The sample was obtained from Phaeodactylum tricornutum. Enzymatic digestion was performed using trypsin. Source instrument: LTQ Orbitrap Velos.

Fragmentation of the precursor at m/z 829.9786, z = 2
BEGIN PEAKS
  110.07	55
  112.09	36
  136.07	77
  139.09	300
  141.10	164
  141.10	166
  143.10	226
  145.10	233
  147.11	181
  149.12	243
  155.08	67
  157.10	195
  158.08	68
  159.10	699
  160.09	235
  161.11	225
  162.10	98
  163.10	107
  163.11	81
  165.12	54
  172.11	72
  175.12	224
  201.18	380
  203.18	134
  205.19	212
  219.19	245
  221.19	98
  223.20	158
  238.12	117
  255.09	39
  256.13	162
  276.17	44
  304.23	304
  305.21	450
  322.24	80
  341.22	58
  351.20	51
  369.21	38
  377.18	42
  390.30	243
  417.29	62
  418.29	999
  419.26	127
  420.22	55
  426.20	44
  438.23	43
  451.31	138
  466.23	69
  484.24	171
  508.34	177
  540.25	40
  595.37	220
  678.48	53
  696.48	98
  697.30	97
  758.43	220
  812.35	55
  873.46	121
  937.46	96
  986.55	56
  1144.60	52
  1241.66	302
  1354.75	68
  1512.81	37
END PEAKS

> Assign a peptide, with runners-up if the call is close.
(itraq8)-LPGTIDYSGK(itraq8)
Posterior probability: 0.99
Runners-up: -

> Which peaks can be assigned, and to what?
immonium Y = 136.07; internal PGT-18 = 238.12; internal PGT = 256.13; cleaved tag = 305.21; a1 = 390.30; b1 = 418.29; y1 = 451.31; internal PGTID = 484.24; y2 = 508.34; y3 = 595.37; y4 = 758.43; y5 = 873.46; y6 = 986.55; y8 = 1144.60; y9 = 1241.66

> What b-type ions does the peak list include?
b1.

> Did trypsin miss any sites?
No, none.